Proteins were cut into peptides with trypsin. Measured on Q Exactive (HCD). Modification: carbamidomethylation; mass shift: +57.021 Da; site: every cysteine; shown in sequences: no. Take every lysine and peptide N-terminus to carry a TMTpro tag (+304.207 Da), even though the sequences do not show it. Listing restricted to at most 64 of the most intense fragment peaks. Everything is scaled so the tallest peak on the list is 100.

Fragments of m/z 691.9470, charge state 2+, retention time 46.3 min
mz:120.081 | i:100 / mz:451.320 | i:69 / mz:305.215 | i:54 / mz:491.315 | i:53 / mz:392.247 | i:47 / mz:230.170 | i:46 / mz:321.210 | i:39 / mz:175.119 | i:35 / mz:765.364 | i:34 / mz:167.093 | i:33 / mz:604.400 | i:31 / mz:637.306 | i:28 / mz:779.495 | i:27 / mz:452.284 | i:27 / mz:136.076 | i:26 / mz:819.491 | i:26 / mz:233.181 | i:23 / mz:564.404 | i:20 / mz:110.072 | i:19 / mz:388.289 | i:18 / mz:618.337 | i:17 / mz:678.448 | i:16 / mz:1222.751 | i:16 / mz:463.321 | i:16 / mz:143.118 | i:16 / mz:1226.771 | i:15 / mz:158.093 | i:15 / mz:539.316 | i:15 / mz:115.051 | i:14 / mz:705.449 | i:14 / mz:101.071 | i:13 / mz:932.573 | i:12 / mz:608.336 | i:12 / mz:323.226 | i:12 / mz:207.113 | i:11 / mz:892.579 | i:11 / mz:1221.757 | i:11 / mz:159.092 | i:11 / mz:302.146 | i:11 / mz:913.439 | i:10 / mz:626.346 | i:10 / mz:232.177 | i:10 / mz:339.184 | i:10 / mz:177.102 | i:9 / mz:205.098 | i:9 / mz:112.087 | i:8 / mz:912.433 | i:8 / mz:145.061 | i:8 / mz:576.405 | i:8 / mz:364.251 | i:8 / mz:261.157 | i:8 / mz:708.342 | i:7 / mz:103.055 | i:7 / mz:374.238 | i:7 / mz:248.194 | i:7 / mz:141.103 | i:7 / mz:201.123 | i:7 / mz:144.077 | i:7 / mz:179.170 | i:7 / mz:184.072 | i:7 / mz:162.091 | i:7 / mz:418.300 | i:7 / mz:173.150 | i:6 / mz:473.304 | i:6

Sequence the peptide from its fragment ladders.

The precursor's neutral mass is 1381.879 Da, given m/z 691.9470 and charge 2+.

The y ions, taken from the C-terminus, build up from water plus a proton (19.018):
y1 451.320: +432.302 = K(+304.21)
y2 564.404: +113.084 = L/I
y3 678.448: +114.044 = N
y4 779.495: +101.047 = T
y5 892.579: +113.084 = L/I
Final y -> MH+: 490.31 = possibly S + V, after taking off the terminal +304.21 (order not shown)

b ladder as read from the N-terminus, with a proton (1.007) as the base:
b1 392.247: +391.240 = S with the terminal +304.21
b2 491.315: +99.068 = V
b3 604.400: +113.085 = L/I
b4 705.449: +101.049 = T
b5 819.491: +114.042 = N
b6 932.573: +113.082 = L/I
Subtract the last b ion from the whole peptide (MH+, less water): 432.30 = K(+304.21)

Calculated mass 1381.879 Da; matched peptide SVITNLK. The ladders do not distinguish L from I.

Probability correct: 99%
Annotated peaks: 451.320 (y1) | 305.215 (cleaved tag) | 491.315 (b2) | 392.247 (b1) | 604.400 (b3) | 779.495 (y4) | 819.491 (b5) | 564.404 (y2) | 678.448 (y3) | 463.321 (a2) | 705.449 (b4) | 932.573 (b6) | 892.579 (y5) | 576.405 (a3) | 364.251 (a1) | 473.304 (b2-H2O)